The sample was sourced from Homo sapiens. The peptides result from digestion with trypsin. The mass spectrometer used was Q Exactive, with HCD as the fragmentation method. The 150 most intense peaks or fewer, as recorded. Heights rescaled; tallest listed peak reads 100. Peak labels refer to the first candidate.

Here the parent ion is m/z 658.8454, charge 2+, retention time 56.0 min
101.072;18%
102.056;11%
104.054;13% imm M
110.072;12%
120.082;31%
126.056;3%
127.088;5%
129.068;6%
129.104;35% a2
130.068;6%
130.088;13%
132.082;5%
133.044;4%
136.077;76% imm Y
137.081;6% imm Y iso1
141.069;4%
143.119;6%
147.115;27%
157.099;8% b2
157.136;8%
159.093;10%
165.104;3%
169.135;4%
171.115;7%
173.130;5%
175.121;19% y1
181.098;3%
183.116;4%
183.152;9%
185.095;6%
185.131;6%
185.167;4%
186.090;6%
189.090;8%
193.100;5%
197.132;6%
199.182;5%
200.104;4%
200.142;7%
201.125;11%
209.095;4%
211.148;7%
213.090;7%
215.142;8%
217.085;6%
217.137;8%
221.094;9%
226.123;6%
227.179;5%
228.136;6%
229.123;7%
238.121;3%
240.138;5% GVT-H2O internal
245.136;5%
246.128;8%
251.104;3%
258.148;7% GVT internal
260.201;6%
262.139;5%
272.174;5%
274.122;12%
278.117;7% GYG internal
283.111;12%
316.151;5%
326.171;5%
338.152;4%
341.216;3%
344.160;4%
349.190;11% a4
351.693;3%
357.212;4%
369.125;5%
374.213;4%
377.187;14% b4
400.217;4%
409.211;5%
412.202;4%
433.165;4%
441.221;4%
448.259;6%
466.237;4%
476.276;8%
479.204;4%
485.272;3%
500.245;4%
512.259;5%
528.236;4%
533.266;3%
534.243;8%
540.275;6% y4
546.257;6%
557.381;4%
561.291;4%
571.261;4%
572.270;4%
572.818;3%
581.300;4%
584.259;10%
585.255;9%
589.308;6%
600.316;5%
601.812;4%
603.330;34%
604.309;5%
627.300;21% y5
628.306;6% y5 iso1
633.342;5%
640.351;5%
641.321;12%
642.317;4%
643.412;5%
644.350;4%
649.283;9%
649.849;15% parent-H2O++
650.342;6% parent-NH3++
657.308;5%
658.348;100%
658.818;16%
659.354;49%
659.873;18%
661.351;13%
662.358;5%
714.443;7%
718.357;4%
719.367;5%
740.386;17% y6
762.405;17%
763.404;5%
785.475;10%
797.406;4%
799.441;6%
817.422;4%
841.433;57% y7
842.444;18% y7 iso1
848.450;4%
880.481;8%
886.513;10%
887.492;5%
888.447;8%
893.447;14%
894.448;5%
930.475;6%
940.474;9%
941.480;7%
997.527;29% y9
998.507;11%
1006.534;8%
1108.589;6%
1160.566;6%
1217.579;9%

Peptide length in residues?
12 residues.

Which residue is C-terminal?
R, that is, arginine.

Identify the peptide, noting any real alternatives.
  VGYGVTLSMAYR - 0.99

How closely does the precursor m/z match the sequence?
The m/z calculates to 658.8370, so the error is +12.7 ppm.